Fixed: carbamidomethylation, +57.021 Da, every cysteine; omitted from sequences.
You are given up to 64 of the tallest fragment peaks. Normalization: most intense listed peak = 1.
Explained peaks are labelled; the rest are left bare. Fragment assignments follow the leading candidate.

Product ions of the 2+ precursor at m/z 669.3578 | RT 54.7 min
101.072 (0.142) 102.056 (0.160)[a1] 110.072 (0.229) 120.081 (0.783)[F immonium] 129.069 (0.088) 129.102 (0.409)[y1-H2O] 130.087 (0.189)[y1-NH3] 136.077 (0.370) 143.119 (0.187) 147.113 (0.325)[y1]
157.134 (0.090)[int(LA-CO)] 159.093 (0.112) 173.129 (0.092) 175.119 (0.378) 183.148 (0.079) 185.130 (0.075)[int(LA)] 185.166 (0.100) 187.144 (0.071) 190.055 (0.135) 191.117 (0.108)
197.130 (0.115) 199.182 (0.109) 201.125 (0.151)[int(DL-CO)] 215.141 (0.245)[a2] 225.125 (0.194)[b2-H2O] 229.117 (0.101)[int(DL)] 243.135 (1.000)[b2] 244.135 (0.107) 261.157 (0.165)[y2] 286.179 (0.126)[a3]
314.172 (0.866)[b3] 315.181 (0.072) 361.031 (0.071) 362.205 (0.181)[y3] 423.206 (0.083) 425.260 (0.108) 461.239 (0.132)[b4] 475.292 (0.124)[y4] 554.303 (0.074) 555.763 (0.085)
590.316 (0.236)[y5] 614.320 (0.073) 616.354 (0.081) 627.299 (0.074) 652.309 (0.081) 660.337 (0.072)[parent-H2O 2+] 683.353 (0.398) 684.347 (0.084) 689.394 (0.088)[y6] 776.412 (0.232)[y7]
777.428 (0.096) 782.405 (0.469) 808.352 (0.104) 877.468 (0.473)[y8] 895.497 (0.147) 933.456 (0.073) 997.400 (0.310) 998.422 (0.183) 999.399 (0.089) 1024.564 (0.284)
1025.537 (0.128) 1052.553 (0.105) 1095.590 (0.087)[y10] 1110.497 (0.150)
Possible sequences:
1) (+27.99)-TLAFTSVDLTNK, 90%
Chemical formula: C59H96N14O21
Calculated mass: 1336.6874 Da
Precursor mass error: +10.2 ppm
Matched intensity: 53%
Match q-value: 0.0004
Protein: Acyl-coenzyme A thioesterase 13 (ACOT13, Q9NPJ3)
Residues: 112-123
Neutral mass: 1336.701 Da
Order taken from the database: T1-L2

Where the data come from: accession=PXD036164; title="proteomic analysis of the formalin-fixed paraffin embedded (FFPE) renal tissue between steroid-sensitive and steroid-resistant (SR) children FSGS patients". The sample was sourced from Homo sapiens. FFPE sections deparaffinized (xylene, ethanol series), lysed/reduced/alkylated at 99°C, trypsin digested, C18 desalted; EASY-nLC 1200 C18 75 min gradient on Q Exactive HF-X, DDA, HCD. Conditions of this sample: material: kidney biopsy, formalin-fixed paraffin-embedded; clinical group: focal segmental glomerulosclerosis (children). The proteins had been digested by trypsin. Fragmented by HCD.